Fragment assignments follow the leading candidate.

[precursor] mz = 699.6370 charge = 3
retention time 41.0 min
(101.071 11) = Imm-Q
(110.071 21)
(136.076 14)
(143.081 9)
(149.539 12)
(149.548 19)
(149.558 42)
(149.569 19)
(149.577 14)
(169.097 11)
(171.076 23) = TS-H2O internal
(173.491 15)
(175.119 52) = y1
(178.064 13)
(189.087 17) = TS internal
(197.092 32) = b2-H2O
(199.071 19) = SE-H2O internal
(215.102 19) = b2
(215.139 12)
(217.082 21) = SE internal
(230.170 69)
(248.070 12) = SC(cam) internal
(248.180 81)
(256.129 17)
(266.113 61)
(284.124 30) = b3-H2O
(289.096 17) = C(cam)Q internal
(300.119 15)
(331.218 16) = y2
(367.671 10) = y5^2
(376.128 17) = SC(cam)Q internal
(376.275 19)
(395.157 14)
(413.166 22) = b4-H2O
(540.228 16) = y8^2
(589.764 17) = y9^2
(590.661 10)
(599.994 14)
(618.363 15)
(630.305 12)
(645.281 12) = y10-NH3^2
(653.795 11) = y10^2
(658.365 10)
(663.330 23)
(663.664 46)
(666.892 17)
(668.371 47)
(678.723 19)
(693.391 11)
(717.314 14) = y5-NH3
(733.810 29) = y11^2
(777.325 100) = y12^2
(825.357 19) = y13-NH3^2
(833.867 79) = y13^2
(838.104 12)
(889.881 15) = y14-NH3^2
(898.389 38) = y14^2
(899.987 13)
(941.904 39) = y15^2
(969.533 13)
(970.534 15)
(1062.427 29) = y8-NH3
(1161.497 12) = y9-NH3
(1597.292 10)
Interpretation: (ac)-ATSELSC(cam)QVSEENC(cam)ERR - 99%
Mass error: -0.3 ppm
Matched intensity: 50%
Bonds covered: 11 of 16
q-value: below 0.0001
Order not shown by the fragments: A1-T2, S10-E12, N13-E15

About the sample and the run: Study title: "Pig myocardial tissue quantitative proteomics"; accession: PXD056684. In terms of species, the sample is from Sus scrofa domesticus. Experimental condition: strain: Large White; material: myocardial tissue. Peptides were generated by digestion with trypsin. The peptide ions were fragmented by HCD; the mass spectrometer was Orbitrap Fusion.